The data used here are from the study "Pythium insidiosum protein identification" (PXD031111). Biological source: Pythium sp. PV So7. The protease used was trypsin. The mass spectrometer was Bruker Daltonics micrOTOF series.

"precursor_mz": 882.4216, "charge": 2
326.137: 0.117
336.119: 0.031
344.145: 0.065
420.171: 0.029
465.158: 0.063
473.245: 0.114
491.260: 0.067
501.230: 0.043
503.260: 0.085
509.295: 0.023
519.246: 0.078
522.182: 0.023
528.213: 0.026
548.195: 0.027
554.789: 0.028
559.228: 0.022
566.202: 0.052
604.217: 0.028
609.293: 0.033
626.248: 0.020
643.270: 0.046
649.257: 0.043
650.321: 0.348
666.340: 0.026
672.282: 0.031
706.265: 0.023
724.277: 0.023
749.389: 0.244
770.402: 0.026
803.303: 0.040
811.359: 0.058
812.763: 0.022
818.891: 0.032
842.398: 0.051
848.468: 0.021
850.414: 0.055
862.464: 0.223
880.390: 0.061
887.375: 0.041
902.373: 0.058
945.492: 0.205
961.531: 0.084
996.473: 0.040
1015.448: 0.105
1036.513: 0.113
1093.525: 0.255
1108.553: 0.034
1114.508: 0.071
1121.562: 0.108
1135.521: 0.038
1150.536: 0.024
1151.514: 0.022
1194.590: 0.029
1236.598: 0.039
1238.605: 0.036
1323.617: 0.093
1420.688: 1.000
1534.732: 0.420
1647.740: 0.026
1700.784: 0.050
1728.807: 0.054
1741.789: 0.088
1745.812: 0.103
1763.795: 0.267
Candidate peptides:
* [Carbamidomethyl]-ATNPSDC[Carbamidomethyl]VLVFNDVR 70%
Precursor neutral mass: 1762.829 Da
Fragment assignments: 503.26 is y4+, 650.32 is y5+, 749.39 is y6+, 862.46 is y7+, 961.53 is y8+, 1121.56 is y9+, 1236.60 is y10+, 1323.62 is y11+, 1420.69 is y12+, 1534.73 is y13+, 643.27 is b6+, 803.30 is b7+, 902.37 is b8+, 1015.45 is b9+, 1114.51 is b10+, 626.25 is b6-NH3+